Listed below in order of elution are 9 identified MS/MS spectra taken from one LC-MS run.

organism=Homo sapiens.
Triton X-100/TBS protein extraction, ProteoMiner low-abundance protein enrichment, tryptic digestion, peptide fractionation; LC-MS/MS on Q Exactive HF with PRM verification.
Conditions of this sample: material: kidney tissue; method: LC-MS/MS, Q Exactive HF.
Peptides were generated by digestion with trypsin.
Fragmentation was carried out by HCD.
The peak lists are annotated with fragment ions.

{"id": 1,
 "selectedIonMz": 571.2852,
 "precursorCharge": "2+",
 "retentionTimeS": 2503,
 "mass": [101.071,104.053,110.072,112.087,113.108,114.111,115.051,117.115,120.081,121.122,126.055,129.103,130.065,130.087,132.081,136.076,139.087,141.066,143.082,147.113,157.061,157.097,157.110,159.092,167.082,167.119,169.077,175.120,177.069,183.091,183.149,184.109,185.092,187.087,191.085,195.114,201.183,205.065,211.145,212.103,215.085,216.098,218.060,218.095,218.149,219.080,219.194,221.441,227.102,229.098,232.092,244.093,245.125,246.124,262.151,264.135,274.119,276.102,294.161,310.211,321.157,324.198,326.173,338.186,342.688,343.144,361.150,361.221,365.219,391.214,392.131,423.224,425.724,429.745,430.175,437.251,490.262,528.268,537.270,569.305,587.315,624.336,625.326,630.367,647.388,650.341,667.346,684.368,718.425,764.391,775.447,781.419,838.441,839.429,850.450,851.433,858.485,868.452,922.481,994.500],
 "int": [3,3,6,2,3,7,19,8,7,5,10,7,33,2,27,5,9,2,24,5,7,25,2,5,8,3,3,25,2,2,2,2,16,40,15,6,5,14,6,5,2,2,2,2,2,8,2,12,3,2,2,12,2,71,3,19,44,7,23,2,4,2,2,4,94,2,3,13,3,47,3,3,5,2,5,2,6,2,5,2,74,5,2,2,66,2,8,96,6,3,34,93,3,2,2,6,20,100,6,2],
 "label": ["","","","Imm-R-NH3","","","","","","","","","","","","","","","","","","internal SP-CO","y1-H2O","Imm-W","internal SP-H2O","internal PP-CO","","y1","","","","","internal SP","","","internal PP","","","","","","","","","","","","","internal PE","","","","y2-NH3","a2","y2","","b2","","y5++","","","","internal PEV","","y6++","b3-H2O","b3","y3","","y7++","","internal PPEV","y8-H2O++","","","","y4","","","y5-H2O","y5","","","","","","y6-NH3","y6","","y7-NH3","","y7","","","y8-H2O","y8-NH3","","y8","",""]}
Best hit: SWSPPPEVSR
Est. probability: 99%

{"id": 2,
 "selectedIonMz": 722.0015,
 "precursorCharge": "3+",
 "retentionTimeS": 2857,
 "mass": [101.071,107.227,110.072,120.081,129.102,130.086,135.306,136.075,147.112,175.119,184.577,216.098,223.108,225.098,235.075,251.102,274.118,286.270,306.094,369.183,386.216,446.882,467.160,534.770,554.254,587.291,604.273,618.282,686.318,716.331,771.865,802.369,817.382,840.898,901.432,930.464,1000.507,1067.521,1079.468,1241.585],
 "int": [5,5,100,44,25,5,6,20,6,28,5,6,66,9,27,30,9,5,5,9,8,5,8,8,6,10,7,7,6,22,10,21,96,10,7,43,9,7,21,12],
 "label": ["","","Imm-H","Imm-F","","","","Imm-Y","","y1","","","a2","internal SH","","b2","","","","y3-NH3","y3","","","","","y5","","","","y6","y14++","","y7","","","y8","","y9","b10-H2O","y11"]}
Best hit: SYFSHGMISSHITENSPNR
Est. probability: 99%

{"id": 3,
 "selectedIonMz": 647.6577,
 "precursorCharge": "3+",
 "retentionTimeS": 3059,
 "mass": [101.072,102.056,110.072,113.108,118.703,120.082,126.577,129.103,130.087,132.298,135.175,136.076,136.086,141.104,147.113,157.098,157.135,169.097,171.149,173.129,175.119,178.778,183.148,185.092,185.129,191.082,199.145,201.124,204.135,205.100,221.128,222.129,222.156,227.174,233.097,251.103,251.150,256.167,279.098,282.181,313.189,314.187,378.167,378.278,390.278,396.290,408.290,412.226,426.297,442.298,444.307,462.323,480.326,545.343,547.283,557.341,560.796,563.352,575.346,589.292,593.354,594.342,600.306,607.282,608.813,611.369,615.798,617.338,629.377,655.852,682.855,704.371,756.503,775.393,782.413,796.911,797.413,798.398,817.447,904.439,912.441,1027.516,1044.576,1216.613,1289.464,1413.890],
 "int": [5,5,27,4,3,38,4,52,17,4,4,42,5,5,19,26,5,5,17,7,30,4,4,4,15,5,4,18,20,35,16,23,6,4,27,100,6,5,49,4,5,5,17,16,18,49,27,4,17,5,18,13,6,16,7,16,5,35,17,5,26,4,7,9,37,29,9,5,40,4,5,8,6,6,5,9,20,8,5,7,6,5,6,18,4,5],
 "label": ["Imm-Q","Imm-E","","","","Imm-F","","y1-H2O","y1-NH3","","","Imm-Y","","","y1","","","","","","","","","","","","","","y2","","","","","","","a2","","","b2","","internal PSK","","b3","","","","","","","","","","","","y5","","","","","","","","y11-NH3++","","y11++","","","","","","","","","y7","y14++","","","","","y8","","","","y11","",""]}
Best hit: DYVVTFPSKEEVQSQGK
Est. probability: 99%

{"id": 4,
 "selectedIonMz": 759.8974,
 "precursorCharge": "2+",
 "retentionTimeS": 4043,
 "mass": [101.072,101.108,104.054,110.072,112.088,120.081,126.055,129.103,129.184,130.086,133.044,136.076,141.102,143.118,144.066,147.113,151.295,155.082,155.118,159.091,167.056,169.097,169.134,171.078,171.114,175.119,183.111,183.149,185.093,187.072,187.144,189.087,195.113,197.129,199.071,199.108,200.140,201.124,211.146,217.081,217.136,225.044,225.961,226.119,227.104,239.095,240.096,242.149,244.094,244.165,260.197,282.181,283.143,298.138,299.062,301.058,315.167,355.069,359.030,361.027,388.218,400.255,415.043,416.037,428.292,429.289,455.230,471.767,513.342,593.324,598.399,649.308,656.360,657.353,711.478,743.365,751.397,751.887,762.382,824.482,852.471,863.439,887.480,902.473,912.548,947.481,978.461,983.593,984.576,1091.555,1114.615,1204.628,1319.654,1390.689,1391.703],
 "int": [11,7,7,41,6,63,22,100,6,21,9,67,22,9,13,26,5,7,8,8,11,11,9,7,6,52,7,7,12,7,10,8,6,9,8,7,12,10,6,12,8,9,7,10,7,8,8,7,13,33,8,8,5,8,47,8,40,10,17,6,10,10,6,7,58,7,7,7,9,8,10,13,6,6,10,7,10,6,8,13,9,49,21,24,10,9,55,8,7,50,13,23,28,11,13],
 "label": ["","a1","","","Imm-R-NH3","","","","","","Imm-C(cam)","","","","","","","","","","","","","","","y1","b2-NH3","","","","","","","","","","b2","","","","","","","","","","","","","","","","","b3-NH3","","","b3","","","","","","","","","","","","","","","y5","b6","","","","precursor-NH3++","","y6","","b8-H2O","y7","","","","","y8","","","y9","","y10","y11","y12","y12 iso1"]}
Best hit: KADLLDTINSC[+57.0215]IR
Est. probability: 90%

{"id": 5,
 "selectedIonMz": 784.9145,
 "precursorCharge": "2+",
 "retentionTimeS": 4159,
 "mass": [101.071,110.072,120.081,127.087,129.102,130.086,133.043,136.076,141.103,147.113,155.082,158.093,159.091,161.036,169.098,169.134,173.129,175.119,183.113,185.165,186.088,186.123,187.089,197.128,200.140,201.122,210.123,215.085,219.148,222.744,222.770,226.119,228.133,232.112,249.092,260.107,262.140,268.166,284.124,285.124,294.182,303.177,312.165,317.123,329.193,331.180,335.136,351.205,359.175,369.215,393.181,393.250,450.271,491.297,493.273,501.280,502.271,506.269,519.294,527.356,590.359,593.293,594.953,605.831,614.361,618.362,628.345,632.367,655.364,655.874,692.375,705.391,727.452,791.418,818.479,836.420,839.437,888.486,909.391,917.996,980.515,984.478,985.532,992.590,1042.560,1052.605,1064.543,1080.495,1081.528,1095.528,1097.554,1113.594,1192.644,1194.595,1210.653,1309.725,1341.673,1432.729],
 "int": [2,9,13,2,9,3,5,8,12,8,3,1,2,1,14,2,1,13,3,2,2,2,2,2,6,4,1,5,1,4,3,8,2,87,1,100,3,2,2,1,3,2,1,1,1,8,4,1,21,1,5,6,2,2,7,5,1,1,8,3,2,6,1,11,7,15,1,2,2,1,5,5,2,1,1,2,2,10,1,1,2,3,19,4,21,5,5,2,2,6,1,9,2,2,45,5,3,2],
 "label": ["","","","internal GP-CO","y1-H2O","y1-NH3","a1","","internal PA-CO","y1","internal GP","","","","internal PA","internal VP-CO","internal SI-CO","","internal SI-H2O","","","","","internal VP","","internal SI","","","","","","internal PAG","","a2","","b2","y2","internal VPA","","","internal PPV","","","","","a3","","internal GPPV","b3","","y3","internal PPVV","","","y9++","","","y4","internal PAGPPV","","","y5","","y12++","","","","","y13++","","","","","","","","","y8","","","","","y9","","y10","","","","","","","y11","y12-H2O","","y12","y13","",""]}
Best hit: C[+57.0215]VVPAGPPVVSIMDK
Est. probability: 99%

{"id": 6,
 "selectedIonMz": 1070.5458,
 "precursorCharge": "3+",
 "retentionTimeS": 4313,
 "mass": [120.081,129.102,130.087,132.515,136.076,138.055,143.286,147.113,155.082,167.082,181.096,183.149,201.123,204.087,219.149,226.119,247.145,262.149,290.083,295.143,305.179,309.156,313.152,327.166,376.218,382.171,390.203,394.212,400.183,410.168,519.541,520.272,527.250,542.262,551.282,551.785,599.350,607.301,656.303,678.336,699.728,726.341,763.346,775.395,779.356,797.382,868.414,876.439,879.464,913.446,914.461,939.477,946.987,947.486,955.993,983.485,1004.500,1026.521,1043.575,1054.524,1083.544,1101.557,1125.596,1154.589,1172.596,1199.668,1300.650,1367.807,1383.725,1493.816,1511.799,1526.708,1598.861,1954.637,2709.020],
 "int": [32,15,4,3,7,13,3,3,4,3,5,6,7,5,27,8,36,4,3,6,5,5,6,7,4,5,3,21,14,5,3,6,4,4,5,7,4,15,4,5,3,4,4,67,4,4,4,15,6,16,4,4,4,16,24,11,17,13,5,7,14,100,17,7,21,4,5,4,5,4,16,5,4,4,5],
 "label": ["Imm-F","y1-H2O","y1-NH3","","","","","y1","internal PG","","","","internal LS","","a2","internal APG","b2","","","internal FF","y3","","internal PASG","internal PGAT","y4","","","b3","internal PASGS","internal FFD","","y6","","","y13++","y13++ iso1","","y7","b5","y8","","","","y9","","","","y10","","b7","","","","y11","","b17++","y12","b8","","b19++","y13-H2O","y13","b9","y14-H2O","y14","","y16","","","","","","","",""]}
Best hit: FVFFDKELVKEPLSNDGAAPGATPASGSAASK via the M+1 peak
Est. probability: 90%

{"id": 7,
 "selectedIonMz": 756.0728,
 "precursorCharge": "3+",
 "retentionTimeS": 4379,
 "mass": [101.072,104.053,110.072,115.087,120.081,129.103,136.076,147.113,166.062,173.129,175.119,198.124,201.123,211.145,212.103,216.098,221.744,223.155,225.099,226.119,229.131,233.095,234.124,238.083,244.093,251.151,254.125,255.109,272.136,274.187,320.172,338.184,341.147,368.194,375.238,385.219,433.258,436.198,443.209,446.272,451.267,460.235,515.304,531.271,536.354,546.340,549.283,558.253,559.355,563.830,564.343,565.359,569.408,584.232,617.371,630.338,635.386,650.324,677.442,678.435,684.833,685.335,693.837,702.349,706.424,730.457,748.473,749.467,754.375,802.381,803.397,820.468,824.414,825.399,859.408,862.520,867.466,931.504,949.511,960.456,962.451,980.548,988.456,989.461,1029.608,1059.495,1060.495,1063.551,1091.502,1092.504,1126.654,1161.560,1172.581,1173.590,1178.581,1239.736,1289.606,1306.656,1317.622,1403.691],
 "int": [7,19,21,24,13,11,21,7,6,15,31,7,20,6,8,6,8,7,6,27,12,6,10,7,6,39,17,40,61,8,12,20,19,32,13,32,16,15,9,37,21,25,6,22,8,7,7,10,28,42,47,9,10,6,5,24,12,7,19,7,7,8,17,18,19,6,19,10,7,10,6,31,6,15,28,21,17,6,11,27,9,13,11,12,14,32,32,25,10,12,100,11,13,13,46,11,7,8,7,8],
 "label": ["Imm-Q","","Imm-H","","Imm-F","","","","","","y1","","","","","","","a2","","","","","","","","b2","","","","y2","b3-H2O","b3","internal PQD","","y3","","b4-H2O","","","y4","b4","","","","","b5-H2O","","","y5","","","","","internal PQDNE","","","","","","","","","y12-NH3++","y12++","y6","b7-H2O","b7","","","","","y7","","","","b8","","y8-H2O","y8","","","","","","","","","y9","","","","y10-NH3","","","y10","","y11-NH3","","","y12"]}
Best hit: LHSIILANPQDNENFIATVR via the M+1 peak
Est. probability: 90%

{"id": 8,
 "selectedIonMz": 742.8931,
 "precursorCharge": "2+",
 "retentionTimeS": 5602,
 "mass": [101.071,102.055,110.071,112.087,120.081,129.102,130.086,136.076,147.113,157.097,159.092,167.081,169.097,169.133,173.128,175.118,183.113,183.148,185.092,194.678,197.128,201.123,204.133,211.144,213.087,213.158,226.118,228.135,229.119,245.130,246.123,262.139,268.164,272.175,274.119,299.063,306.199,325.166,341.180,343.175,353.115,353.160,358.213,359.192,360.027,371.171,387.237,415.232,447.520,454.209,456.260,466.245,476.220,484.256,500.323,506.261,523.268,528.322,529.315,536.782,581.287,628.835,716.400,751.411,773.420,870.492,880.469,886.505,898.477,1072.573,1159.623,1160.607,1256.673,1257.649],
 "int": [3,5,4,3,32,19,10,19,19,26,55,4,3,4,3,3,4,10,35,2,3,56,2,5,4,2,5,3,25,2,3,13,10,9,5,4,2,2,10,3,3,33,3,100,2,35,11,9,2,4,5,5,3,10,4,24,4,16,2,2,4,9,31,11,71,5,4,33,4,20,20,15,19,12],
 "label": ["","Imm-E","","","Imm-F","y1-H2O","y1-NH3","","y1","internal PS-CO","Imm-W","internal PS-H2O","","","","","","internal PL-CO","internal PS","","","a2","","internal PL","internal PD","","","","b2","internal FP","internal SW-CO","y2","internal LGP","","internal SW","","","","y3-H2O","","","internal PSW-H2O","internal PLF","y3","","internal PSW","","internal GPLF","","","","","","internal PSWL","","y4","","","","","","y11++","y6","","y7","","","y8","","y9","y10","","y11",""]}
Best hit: VEPSWLGPLFPDK
Est. probability: 99%

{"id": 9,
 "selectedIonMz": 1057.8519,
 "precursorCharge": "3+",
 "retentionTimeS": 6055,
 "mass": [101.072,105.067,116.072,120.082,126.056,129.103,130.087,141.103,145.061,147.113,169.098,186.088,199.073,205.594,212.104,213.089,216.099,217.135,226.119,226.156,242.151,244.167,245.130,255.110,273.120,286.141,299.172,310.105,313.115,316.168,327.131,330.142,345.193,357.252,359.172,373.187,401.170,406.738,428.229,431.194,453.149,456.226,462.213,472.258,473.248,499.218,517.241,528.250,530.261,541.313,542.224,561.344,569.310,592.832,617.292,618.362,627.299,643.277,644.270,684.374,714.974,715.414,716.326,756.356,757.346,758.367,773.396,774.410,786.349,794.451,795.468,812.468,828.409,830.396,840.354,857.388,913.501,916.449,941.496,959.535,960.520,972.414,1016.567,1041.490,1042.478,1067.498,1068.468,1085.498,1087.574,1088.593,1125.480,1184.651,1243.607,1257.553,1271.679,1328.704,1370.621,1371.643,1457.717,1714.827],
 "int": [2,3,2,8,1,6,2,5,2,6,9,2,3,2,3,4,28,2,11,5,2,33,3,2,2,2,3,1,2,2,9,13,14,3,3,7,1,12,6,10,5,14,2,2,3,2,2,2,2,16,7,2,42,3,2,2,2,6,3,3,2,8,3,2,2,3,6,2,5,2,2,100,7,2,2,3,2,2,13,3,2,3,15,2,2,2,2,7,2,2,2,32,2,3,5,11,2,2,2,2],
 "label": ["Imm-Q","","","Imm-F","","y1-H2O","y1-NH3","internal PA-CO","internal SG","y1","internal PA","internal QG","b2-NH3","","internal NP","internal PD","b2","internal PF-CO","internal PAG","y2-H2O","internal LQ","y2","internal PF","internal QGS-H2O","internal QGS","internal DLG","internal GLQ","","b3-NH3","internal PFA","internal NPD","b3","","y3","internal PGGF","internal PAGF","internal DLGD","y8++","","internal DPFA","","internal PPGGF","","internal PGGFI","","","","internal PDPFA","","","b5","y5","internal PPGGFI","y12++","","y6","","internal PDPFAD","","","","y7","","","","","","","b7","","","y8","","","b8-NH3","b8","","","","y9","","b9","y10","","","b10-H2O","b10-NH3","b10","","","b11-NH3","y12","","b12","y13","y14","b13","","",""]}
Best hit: SQNPDPFADLGDLSSGLQGSPAGFPPGGFIPK via the M+1 peak
Est. probability: 85%